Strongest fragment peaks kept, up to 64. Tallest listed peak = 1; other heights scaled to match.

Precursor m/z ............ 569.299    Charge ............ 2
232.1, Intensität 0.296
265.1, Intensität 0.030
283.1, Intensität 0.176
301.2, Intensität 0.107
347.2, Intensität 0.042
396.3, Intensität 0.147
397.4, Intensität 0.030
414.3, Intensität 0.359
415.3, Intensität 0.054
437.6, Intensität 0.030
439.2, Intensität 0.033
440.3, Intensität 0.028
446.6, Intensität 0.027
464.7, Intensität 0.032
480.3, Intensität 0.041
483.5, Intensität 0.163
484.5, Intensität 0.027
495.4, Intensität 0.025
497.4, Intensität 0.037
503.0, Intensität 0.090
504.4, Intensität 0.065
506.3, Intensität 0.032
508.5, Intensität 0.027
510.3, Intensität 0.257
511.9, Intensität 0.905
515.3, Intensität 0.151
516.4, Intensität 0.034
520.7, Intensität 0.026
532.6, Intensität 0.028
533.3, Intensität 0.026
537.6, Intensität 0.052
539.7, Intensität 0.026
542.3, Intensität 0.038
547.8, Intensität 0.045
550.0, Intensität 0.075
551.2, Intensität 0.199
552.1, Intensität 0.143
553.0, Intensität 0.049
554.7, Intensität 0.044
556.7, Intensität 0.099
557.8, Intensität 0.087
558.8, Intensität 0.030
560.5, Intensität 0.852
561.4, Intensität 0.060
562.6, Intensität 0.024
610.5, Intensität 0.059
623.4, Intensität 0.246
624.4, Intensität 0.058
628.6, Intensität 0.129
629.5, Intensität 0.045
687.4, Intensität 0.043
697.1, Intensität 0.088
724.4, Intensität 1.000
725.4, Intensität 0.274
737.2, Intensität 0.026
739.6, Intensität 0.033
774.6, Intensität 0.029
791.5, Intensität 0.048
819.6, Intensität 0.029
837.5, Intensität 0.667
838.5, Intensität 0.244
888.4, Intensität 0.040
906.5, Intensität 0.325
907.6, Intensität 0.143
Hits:
1) DGKLTLYDGR, probability 0.99
Elemental formula: C49H80N14O17
Calculated mass: 1136.5826 Da
From protein: DNA-directed RNA polymerase subunit beta (rpoB, Q18CF1)
Position in protein: 1025-1034
Species: Clostridioides difficile
Precursor neutral mass: 1136.583 Da
Residues whose order the peaks leave open: G9-R10
Assigned peaks:
724.4 y6
511.9 y9++
560.5 precursor-H2O++
837.5 y7
414.3 b4
906.5 b8
232.1 y2
725.4 y6 iso1
510.3 y4
623.4 y5
838.5 y7 iso1
283.1 b3-H2O
483.5 y8++
515.3 b5
396.3 b4-H2O
907.6 b8 iso1
628.6 b6
301.2 b3
503.0 y9-H2O++
610.5 b6-H2O
624.4 y5 iso1
415.3 b4 iso1
791.5 b7
629.5 b6 iso1
347.2 y3
888.4 b8-H2O
497.4 b5-H2O
516.4 b5 iso1
397.4 b4-H2O iso1

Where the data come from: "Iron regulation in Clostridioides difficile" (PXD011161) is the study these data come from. The analysed material came from Clostridioides difficile 050-P50-2011. The study examines how Clostridioides difficile adapts to iron limitation and what role the ferric uptake regulator Fur plays, using transcriptomics, proteomics and metabolomics. Wild type and a fur mutant were grown in minimal medium with low (0.2 µM) or high (15 µM) iron and harvested in exponential phase. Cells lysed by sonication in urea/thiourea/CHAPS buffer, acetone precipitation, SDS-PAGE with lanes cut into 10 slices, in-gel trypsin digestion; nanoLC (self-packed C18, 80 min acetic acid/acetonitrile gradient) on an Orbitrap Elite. Conditions of this sample: material: cells (cytoplasmic proteome); genotype: wild type; treatment: low iron; dose: 0.2 µM iron; time: exponential growth phase; medium: Clostridium difficile minimal medium (CDMM). Digestion was done with trypsin. Acquisition details: instrument LTQ Orbitrap Elite, fragmentation CID. Low-resolution MS/MS; allow 0.5 m/z on fragment masses.